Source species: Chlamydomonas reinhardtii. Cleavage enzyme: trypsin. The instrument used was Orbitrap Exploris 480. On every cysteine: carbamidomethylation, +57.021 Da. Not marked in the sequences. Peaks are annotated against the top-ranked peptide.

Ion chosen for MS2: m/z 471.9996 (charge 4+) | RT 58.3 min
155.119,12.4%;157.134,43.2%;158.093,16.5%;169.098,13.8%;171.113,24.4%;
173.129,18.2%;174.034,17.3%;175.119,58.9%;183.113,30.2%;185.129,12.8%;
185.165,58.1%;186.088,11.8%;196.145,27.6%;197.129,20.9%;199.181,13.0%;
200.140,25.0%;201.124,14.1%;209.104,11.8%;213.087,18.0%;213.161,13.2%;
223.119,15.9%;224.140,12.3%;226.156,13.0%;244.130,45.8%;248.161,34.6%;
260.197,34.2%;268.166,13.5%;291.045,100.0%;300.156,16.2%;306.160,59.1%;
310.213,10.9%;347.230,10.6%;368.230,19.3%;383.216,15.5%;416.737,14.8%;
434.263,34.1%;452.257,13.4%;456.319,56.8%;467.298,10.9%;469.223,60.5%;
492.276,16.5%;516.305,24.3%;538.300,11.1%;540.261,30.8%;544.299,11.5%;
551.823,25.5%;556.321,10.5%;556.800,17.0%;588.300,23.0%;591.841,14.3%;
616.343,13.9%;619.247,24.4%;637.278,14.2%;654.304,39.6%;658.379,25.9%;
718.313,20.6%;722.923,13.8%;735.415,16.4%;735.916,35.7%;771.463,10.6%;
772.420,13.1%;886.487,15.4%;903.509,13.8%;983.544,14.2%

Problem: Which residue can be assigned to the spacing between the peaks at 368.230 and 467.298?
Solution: The difference is 99.068, which corresponds to valine (V), residue mass 99.068.

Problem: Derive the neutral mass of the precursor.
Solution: 1883.969 Da, which is the difference m/z − 1.00728 multiplied by 4.

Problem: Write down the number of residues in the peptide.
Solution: 17 residues.

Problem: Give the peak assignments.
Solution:
ion	m/z
y1+	175.12
y2+	306.16
y3+	469.22
y4+	540.26
y5+	654.30
b2+	200.14
b4+	368.23
b5+	467.30
b10++	516.31
b11++	551.82
b12++	616.34
y1-NH3+	158.09
y5-NH3+	637.28
b2-NH3+	183.11
internal-PAV	268.17

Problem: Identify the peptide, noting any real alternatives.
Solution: KAPAVLSHLNAENAYMR - 99%